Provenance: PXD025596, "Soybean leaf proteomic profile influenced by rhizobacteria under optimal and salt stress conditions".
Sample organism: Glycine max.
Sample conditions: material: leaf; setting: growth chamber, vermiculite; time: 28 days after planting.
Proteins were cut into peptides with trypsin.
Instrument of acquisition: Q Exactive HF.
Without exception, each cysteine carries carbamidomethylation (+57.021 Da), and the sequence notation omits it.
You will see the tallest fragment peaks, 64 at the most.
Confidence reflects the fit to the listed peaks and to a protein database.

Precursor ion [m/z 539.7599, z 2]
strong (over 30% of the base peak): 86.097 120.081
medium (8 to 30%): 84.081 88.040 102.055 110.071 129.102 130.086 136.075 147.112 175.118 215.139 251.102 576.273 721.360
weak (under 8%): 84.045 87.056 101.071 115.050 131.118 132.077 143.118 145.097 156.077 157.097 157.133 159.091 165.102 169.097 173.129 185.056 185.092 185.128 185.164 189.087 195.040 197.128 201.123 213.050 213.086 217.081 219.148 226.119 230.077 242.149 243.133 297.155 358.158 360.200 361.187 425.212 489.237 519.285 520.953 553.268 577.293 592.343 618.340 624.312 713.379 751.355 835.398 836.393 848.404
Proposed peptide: LEDPAQYSR
Confidence in the match: confident, 99%
Next best: -
Mods: none
Monoisotopic mass: 1077.5091 Da
Precursor mass error: -3.6 ppm
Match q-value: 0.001
Fragment annotation: 86.10 -> immonium L/I, 721.36 -> y6, 215.14 -> a2, 136.08 -> immonium Y, 175.12 -> y1, 102.06 -> immonium E, 88.04 -> immonium D, 243.13 -> b2, 836.39 -> y7, 84.05 -> immonium E-H2O, 624.31 -> y5, 101.07 -> immonium Q, 425.21 -> y3, 553.27 -> y4, 361.19 -> y6 2+, 358.16 -> b3, 297.16 -> internal PAQ